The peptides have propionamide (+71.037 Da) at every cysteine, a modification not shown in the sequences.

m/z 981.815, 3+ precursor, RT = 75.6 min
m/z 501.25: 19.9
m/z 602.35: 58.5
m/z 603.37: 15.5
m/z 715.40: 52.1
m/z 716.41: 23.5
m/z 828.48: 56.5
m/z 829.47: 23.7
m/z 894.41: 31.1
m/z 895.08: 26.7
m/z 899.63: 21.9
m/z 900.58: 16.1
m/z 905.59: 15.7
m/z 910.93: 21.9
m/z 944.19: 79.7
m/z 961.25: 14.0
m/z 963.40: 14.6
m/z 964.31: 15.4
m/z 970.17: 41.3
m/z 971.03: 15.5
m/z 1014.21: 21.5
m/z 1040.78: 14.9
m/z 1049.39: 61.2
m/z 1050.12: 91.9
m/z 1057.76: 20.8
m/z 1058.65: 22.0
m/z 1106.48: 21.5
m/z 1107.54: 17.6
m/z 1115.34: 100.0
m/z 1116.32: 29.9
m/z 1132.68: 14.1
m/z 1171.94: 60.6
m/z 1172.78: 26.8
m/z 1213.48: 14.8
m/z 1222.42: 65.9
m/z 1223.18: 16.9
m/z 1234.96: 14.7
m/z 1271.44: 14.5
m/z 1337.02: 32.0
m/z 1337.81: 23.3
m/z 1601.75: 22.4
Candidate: VLFDGMTQNTPYAYWVASALLTDNPR
ID confidence: 0.90
Mods: none
Molecular formula: C134H199N33O40S
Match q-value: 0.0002
Measured neutral mass: 2942.423 Da
Residues the ladder does not order: V1-D4, G5-Y14, A17-S18, D23-N24, P25-R26
Annotation: 501.25 (y(4)) | 602.35 (y(5) +T) | 715.40 (y(6) +L) | 828.48 (y(7) +L) | 899.63 (y(8) +A) | 1234.96 (y(22)²⁺) | 1601.75 (b(14)) | 894.41 (b(15)²⁺ +W) | 944.19 (b(16)²⁺ +V) | 1058.65 (b(19)²⁺ +ASA) | 1115.34 (b(20)²⁺ +L) | 1171.94 (b(21)²⁺ +L) | 1222.42 (b(22)²⁺ +T) | 1337.02 (b(24)²⁺ +DN) | 1014.21 (b(18)-H2O²⁺) | 1049.39 (b(19)-H2O²⁺) | 603.37 (y(5)+i) | 716.41 (y(6)+i) | 829.47 (y(7)+i) | 900.58 (y(8)+i)

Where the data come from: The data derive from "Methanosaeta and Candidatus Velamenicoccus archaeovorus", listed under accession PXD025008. Recorded for this sample: run type: fraction series; organism: Methanosaeta and Candidatus Velamenicoccus archaeovorus (enrichment culture); material: cells; medium: methanogenic medium with limonene as carbon source; extract: 10 000 S pellet (10kS cells); fraction: gel slice 02. Peptides were produced with trypsin as the protease. The peptide ions were fragmented by CID; the mass spectrometer was LTQ Orbitrap Velos. Expect fragment mass errors of up to 0.5 m/z.